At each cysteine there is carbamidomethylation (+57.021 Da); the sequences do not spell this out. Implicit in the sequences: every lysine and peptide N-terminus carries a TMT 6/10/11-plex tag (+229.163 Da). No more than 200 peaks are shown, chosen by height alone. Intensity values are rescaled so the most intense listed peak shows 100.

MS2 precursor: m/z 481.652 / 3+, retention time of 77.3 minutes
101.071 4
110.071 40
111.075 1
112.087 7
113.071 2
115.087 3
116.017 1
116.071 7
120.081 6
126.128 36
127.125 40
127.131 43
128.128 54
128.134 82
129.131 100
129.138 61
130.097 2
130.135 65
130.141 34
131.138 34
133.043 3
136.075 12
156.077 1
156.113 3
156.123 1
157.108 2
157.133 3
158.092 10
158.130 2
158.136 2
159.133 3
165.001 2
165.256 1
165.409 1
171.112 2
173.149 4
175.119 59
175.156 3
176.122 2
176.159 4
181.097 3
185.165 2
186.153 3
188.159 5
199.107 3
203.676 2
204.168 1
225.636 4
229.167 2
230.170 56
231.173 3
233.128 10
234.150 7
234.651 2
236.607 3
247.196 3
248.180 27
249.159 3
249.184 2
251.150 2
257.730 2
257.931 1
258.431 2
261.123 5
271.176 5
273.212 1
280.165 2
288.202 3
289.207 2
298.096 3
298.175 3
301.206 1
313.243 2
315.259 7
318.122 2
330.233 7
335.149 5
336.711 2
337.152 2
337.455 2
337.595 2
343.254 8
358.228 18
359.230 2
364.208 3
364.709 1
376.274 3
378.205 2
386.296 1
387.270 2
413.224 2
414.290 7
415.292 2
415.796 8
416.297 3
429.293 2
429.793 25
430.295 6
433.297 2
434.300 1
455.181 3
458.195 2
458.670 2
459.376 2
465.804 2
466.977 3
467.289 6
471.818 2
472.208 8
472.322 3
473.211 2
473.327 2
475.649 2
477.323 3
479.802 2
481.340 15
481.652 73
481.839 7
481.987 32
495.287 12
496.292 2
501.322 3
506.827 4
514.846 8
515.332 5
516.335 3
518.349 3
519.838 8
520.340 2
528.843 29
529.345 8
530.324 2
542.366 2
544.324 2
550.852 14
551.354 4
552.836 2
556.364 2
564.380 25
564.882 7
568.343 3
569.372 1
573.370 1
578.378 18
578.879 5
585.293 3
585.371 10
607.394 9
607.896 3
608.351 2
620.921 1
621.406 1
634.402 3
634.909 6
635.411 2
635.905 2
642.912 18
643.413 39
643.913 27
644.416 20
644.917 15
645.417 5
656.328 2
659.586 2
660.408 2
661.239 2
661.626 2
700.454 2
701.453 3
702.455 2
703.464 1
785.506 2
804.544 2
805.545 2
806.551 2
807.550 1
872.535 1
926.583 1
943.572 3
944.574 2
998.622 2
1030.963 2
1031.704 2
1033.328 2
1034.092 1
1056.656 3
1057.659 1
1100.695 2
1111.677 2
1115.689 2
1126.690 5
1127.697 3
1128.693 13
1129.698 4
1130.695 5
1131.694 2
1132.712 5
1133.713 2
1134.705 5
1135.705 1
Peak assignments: 112.087 = immonium R-NH3 | 126.128 = reporter ion | 127.125 = reporter ion | 127.131 = reporter ion | 128.128 = reporter ion | 128.134 = reporter ion | 129.131 = reporter ion | 129.138 = reporter ion | 130.135 = reporter ion | 130.141 = reporter ion | 131.138 = reporter ion | 157.108 = y1-H2O | 158.092 = y1-NH3 | 175.119 = y1 | 176.122 = y1 13C | 230.170 = whole tag | 231.173 = whole tag 13C | 271.176 = y2-NH3 | 280.165 = int PTV-H2O | 288.202 = y2 | 298.175 = int PTV | 315.259 = a1 | 343.254 = b1 | 386.296 = a2 | 387.270 = y3 | 414.290 = b2 | 415.292 = b2 13C | 429.793 = b4^2+ | 430.295 = b4^2+ 13C | 471.818 = y6^2+ | 475.649 = p-H2O^3+ | 481.652 = p^3+ | 481.987 = p^3+ 13C | 501.322 = b3 | 515.332 = y7^2+ | 516.335 = int ASK | 519.838 = b6-H2O^2+ | 520.340 = b6-H2O^2+ 13C | 528.843 = b6^2+ | 529.345 = b6^2+ 13C | 550.852 = y8^2+ | 551.354 = y8^2+ 13C | 556.364 = int KPT | 568.343 = y5-NH3 | 569.372 = b7-H2O^2+ | 578.378 = b7^2+ | 578.879 = b7^2+ 13C | 585.371 = y5 | 1100.695 = y8
Interpretation: LASKPTVIR
Match confidence: 0.99
Modifications: only the fixed ones
Chemical formula: C60[13C]8H121N15[15N]2O16
Explained intensity: 60%
Bond coverage: 7 of 8
Organism: Mus musculus
Measured neutral mass: 1441.934 Da
Stretches of unproven order: P5-T6

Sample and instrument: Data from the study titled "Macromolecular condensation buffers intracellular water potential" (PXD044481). This sample is of Mus musculus origin. Experimental condition: material: primary lung fibroblasts; tmt channels: control, hypoosmotic, hyperosmotic, low temperature, high temperature (duplicates) mixed in one run. Enzyme: trypsin. Spectra from Q Exactive, fragmentation method HCD.